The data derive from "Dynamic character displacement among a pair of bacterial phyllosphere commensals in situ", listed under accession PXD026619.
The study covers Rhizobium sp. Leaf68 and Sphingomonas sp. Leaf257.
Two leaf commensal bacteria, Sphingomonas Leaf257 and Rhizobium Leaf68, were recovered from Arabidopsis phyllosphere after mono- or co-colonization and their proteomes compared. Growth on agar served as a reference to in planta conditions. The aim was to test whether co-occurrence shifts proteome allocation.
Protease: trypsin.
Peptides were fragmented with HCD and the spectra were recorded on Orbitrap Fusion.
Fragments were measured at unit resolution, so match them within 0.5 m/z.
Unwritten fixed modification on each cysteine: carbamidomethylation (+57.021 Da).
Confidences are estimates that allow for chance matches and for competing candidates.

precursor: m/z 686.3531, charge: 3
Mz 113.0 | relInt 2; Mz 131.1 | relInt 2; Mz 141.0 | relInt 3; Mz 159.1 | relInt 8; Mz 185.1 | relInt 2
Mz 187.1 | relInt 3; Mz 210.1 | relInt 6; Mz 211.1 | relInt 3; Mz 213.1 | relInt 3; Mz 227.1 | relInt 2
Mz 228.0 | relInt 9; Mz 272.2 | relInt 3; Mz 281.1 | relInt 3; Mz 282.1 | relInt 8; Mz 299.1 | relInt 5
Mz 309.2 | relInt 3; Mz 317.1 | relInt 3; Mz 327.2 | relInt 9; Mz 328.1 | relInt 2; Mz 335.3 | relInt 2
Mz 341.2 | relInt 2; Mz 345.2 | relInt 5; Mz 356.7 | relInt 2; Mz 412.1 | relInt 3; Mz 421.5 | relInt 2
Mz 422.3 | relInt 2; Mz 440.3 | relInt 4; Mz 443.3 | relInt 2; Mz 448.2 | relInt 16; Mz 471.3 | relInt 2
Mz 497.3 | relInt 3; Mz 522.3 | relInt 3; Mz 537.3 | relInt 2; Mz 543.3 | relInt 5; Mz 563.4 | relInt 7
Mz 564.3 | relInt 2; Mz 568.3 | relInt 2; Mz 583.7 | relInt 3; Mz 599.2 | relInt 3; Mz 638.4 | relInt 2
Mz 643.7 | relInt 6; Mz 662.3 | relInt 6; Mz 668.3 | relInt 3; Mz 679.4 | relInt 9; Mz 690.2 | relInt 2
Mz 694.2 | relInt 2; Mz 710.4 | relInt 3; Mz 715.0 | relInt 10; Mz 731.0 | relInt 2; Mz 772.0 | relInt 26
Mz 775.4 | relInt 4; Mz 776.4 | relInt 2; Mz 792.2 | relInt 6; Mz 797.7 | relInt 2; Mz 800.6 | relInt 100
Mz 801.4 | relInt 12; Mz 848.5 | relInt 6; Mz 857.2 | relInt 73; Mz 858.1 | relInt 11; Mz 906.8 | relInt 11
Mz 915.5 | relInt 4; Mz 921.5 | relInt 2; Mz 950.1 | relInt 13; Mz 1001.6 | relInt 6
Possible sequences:
1. GTSVLGNAAREPEIVDLCR: 0.99
Calculated mass: 2056.0371 Da
Precursor mass error: +0.2 ppm
Backbone bonds with an ion: 13 of 18
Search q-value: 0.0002
Precursor neutral mass: 2056.037 Da
Order taken from the database: G1-T2, A9-E11, P12-E13, C18-R19
Peaks accounted for: 131.1 a2, 159.1 b2, 228.0 b3-H2O, 327.2 b4-H2O, 335.3 y2, 345.2 b4, 440.3 b5-H2O, 448.2 y3, 497.3 b6-H2O, 563.4 y4, 564.3 y4 13C, 662.3 y5, 679.4 y11(2+), 715.0 y12(2+), 772.0 y13(2+), 775.4 y6, 776.4 y6 13C, 800.6 y14(2+), 857.2 y15(2+), 906.8 y16(2+), 950.1 y17(2+), 1001.6 y8